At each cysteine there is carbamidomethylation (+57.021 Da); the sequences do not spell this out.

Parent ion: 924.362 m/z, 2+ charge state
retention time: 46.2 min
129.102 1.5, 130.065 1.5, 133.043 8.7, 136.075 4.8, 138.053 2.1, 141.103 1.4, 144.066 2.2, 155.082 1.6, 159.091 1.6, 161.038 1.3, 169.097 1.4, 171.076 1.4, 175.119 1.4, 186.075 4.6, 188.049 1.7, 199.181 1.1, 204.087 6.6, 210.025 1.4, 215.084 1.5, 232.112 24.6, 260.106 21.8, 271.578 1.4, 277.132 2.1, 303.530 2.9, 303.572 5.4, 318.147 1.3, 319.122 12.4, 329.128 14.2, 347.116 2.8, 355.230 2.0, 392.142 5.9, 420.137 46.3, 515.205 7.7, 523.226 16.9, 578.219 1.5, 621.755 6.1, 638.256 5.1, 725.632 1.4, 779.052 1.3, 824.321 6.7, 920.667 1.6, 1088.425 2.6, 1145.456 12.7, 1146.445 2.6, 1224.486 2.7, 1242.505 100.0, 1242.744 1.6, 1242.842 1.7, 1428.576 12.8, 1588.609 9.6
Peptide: CVCWPGYTGEDCSTR (confidence 99%)
Molecular formula: C75H110N22O27S3
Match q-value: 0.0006
Protein: Tenascin-X (TNXB, P22105)
Location: 357-371
Organism: Homo sapiens
Measured neutral mass: 1846.709 Da
Order not fixed by the main ion series: C1-V2, Y7-T8, G9-E10, C12-T14
Peak identities:
y1+ +R 175.119
y4+ +CST 523.226
y5+ +D 638.256
y7+ +GE 824.321
y9+ +YT 1088.425
y10+ +G 1145.456
y11+ +P 1242.505
y11++ 621.755
y12+ +W 1428.576
y13+ +C 1588.609
b2+ +CV 260.106
b3+ +C 420.137
y11-H2O+ 1224.486
a1+ 133.043
a2+ 232.112
a3+ 392.142
internal PG 155.082
internal PGY 318.147
internal CW-CO 319.122
internal CW 347.116
immonium Y 136.075
immonium W 159.091

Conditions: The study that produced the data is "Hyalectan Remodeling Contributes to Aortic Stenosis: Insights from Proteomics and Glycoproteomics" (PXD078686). The sample derives from Homo sapiens. Enzyme used for proteolysis: trypsin. Instrument used: Q Exactive HF. Fragmentation used: HCD.